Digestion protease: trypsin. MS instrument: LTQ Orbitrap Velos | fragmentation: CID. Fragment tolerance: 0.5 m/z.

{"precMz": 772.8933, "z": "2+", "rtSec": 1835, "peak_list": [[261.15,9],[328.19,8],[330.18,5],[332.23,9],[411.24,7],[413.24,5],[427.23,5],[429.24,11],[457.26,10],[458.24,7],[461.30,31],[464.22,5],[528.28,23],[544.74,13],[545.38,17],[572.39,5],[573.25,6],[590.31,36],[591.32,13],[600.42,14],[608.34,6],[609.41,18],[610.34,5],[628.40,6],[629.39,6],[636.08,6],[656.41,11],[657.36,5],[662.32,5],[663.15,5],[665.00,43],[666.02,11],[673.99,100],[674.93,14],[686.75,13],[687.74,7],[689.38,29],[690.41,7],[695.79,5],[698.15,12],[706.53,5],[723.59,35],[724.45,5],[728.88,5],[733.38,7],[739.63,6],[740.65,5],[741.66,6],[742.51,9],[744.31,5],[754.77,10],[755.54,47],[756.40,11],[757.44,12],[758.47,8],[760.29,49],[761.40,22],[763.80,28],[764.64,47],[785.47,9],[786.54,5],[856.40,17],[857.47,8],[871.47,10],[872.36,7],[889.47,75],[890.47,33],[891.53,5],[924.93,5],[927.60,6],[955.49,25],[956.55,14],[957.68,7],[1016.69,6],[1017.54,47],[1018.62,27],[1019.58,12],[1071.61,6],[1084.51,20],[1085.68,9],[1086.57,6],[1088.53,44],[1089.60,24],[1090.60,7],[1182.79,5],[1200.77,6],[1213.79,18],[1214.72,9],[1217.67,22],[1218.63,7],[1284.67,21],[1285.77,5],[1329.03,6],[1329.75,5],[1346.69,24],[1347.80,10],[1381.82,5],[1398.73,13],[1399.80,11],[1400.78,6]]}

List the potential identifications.
VVEEAKEAVEEANK, very strong

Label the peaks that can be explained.
261.15 is y2 | 332.23 is y3 | 461.30 is y4 | 590.31 is y5 | 689.38 is y6 | 760.29 is y7 | 889.47 is y8 | 1017.54 is y9 | 1088.53 is y10 | 544.74 is y10 2+ | 1217.67 is y11 | 609.41 is y11 2+ | 1346.69 is y12 | 673.99 is y12 2+ | 723.59 is y13 2+ | 328.19 is b3 | 457.26 is b4 | 528.28 is b5 | 656.41 is b6 | 785.47 is b7 | 856.40 is b8 | 955.49 is b9 | 1084.51 is b10 | 1284.67 is b12 | 1398.73 is b13 | 572.39 is y5-H2O | 573.25 is y5-NH3 | 871.47 is y8-H2O | 1071.61 is y10-NH3 | 665.00 is y12-H2O 2+ | 1381.82 is b13-NH3 | 429.24 is a4 | 628.40 is a6 | 757.44 is a7 | 927.60 is a9 | 763.80 is prec-H2O 2+ | 591.32 is y5 13C | 657.36 is b6 13C | 690.41 is y6 13C | 761.40 is y7 13C | 786.54 is b7 13C | 857.47 is b8 13C | 890.47 is y8 13C | 956.55 is b9 13C | 1018.62 is y9 13C | 1085.68 is b10 13C | 1089.60 is y10 13C | 1218.63 is y11 13C | 1285.77 is b12 13C | 1347.80 is y12 13C | 1399.80 is b13 13C